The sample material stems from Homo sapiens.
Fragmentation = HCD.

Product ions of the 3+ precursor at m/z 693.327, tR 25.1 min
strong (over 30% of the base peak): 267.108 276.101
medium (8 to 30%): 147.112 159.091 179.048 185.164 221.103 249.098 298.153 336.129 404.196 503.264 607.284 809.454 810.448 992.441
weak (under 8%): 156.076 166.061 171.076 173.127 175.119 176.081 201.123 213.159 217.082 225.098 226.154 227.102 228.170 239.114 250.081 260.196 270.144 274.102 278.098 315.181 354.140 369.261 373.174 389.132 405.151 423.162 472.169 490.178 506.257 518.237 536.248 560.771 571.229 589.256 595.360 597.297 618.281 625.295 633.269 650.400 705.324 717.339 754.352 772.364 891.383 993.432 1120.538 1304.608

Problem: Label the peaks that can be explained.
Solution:
179.048	y(1)
276.101	y(2)
404.196	y(3)
503.264	y(4)
705.324	y(6)
891.383	y(8)
992.441	y(9)
1120.538	y(10)
560.771	y(10)^2
267.108	b(2)
354.140	b(3)
625.295	b(6)
772.364	b(7)
249.098	b(2)-18
336.129	b(3)-18
423.162	b(4)-18
536.248	b(5)-18
607.284	b(6)-18
754.352	b(7)-18
239.114	a(2)
597.297	a(6)
173.127	int SL-28
201.123	int SL
217.082	int TD
225.098	int HS
226.154	int KP
228.170	int VK
274.102	int DAS
315.181	int WK
373.174	int ASDV
389.132	int DASD
159.091	W immonium

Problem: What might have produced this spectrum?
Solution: EHSSLAFWKTDASDVKPC(cam)
Probability: 0.99

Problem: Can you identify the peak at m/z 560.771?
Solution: That's y(10)^2 at m/z 560.771, in other words the last 10 residues (KTDASDVKPC), charge 2+.

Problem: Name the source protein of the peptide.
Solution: Beta-2-glycoprotein 1 (APOH, P02749), residues 328 to 345.